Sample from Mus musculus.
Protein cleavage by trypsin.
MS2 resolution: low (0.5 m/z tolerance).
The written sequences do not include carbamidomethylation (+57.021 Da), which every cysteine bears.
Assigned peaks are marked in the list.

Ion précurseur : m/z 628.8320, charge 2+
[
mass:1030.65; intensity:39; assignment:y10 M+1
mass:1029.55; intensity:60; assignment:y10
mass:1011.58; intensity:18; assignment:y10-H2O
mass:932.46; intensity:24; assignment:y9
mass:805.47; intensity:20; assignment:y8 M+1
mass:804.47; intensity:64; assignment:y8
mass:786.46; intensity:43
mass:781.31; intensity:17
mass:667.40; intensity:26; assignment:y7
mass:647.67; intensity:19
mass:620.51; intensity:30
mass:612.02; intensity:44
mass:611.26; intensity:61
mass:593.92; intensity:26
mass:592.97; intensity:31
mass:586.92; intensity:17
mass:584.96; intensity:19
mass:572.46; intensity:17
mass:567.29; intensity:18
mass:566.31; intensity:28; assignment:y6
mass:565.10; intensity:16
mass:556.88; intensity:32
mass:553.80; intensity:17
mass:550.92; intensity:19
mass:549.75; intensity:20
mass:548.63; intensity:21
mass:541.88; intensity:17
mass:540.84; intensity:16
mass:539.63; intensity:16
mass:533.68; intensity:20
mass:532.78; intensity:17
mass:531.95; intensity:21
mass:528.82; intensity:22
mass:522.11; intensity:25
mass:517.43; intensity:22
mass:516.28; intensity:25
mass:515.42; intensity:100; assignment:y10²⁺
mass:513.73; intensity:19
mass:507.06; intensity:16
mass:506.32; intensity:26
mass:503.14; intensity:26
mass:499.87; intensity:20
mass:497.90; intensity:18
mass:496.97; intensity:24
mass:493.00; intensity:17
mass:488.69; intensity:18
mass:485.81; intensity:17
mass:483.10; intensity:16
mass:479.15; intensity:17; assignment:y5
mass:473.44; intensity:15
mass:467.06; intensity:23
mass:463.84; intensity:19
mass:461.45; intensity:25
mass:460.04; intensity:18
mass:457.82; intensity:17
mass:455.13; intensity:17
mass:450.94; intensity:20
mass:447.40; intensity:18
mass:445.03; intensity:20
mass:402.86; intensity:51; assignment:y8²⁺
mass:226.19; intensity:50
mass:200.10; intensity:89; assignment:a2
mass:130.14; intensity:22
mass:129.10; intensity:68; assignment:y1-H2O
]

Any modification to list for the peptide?
No, nothing to report.

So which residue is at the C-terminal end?
K, that is, lysine.

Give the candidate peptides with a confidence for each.
NLPKHTSSTGSK
Confidence: confident, 99%

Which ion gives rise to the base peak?
m/z 515.42 is identified as y10²⁺, representing the last 10 residues (PKHTSSTGSK), charge 2+.